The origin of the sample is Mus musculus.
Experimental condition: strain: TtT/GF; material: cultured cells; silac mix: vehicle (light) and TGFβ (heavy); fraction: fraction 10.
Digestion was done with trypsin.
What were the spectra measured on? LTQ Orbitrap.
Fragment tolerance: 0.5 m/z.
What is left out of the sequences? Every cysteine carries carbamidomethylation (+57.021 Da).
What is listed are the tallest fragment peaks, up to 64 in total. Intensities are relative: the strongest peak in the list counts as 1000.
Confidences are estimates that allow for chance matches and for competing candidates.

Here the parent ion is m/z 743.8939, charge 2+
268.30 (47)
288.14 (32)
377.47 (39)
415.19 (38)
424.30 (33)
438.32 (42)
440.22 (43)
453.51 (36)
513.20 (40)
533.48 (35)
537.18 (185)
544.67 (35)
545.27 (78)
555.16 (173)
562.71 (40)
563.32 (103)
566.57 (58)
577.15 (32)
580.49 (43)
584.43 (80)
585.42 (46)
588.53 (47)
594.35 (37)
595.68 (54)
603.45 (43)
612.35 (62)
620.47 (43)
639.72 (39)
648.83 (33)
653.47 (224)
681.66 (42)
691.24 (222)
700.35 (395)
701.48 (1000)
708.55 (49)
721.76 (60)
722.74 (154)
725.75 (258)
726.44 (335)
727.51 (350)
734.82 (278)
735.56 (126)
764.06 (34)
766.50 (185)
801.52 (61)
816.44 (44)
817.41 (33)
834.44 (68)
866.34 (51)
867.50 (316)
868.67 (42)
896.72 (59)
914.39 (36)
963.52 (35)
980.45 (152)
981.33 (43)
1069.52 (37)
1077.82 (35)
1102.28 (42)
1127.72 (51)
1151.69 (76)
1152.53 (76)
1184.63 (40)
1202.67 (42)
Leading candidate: STGNFLTLSQAVDK(+6) [very high, 99%]
Modifications: a heavy SILAC label on K14
Elemental formula: C58[13C]6H105N17O23
Calculated monoisotopic mass: 1485.7771 Da
Matched intensity: 31%
Cleavages seen: 8 of 13
Source protein: Leucine--tRNA ligase, cytoplasmic (Lars1, Q8BMJ2)
Location: 722-735
Protein's organism: Mus musculus
Neutral mass: 1485.773 Da
Identified fragments:
- y2, 268.30
- y4, 438.32
- b6-NH3, 603.45
- b6, 620.47
- y6, 653.47
- y13²⁺, 700.35
- parent-H2O²⁺, 734.82
- y7, 766.50
- b8-H2O, 816.44
- b8, 834.44
- y8, 867.50
- y8 isotope, 868.67
- y9-NH3, 963.52
- y9, 980.45
- y9 isotope, 981.33
- y10, 1127.72
- b12-NH3, 1202.67